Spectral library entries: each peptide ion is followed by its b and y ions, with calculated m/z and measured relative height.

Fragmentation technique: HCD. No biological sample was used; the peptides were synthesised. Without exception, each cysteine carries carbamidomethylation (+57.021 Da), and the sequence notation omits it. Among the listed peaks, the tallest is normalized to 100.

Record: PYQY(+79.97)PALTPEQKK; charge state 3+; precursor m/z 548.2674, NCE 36
147.113  15 = y1+
261.123  10 = b2+
275.208  11 = y2+
315.184  39 = y5++
365.708  10 = y6++
389.182  28 = b3+
403.266  15 = y3+
532.309  15 = y4+
629.362  100 = y5+
632.212  95 = b4+
729.264  6 = b5+
730.409  29 = y6+
800.302  79 = b6+
843.493  6 = y7+
913.386  11 = b7+
914.531  1 = y8+
1011.583  2 = y9+

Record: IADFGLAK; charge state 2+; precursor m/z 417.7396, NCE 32
147.113  14 = y1+
185.128  29 = b2+
218.150  50 = y2+
300.155  7 = b3+
331.234  14 = y3+
388.255  27 = y4+
504.245  22 = b5+
535.324  57 = y5+
650.351  66 = y6+
721.388  100 = y7+

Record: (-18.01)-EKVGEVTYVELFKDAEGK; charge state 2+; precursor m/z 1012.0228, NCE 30
147.113  11 = y1+
204.134  52 = y2+
240.134  42 = b2+
333.177  26 = y3+
339.203  57 = b3+
396.224  18 = b4+
404.214  60 = y4+
519.241  54 = y5+
525.267  62 = b5+
615.324  3 = b11++
624.335  71 = b6+
647.336  50 = y6+
649.835  3 = y11++
700.359  6 = y12++
725.383  26 = b7+
749.893  5 = y13++
794.404  55 = y7+
810.419  8 = b14++
814.414  3 = y14++
842.925  30 = y15++
845.938  4 = b15++
888.446  24 = b8+
892.459  31 = y16++
907.488  39 = y8+
910.459  13 = b16++
938.970  5 = b17++
987.515  23 = b9+
1036.531  75 = y9+
1116.557  16 = b10+
1135.599  67 = y10+
1229.641  11 = b11+
1298.663  65 = y11+
1376.710  10 = b12+
1399.710  100 = y12+
1498.779  47 = y13+
1504.805  5 = b13+
1619.832  17 = b14+
1627.821  5 = y14+
1684.843  13 = y15+
1690.869  8 = b15+
1819.911  8 = b16+

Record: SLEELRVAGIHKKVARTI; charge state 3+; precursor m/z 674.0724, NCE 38
132.102  3 = y1+
201.123  19 = b2+
330.166  4 = b3+
389.251  3 = y3+
408.277  11 = y7++
459.209  3 = b4+
460.288  16 = y4+
476.806  16 = y8++
559.356  49 = y5+
561.859  3 = y10++
597.378  4 = y11++
603.336  7 = b11++
646.912  3 = y12++
667.383  23 = b12++
687.451  100 = y6+
724.962  4 = y13++
728.394  7 = b6+
731.430  4 = b13++
780.965  4 = b14++
781.504  7 = y14++
815.546  60 = y7+
846.026  9 = y15++
898.499  5 = b8+
910.547  25 = y16++
952.605  10 = y8+
955.521  38 = b9+
1068.605  47 = b10+
1122.711  2 = y10+
1193.748  3 = y11+
1205.664  10 = b11+

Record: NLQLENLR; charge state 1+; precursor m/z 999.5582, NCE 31
175.119  88 = y1+
228.134  29 = b2+
288.203  18 = y2+
356.193  100 = b3+
402.246  73 = y3+
469.277  41 = b4+
531.289  27 = y4+
598.320  31 = b5+
825.446  24 = b7+

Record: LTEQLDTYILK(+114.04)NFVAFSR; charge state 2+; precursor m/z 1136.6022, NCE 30
175.119  12 = y1+
215.139  13 = b2+
262.151  34 = y2+
344.182  6 = b3+
409.219  37 = y3+
472.240  48 = b4+
480.257  77 = y4+
579.325  27 = y5+
585.324  18 = b5+
700.351  18 = b6+
726.393  28 = y6+
801.399  16 = b7+
840.436  80 = y7+
847.443  5 = b13++
900.986  3 = y14++
964.462  23 = b8+
965.015  5 = y15++
1029.536  9 = y16++
1077.546  15 = b9+
1080.060  29 = y17++
1082.574  81 = y8+
1190.630  5 = b10+
1195.658  100 = y9+
1308.742  70 = y10+
1471.806  36 = y11+
1572.853  29 = y12+
1687.880  41 = y13+
1792.948  3 = b14+
1800.964  13 = y14+

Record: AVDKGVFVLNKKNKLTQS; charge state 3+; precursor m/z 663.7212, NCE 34
106.050  18 = y1+
171.113  100 = b2+
234.108  52 = y2+
286.140  33 = b3+
335.156  38 = y3+
359.200  5 = b7++
408.734  3 = b8++
409.740  8 = y7++
414.235  11 = b4+
448.240  10 = y4+
465.276  5 = b9++
471.256  25 = b5+
473.788  13 = y8++
522.298  11 = b10++
530.809  18 = y9++
570.325  61 = b6+
576.335  25 = y5+
586.345  11 = b11++
587.351  25 = y10++
636.885  13 = y11++
650.393  7 = b12++
690.378  38 = y6+
707.414  11 = b13++
710.420  33 = y12++
717.393  75 = b7+
759.954  8 = y13++
771.462  20 = b14++
788.464  93 = y14++
816.461  49 = b8+
818.473  57 = y7+
828.004  16 = b15++
852.512  28 = y15++
878.528  11 = b16++
910.025  54 = y16++
929.545  18 = b9+
946.568  18 = y8+
1043.588  15 = b10+
1060.611  28 = y9+
1173.695  18 = y10+
1419.832  5 = y12+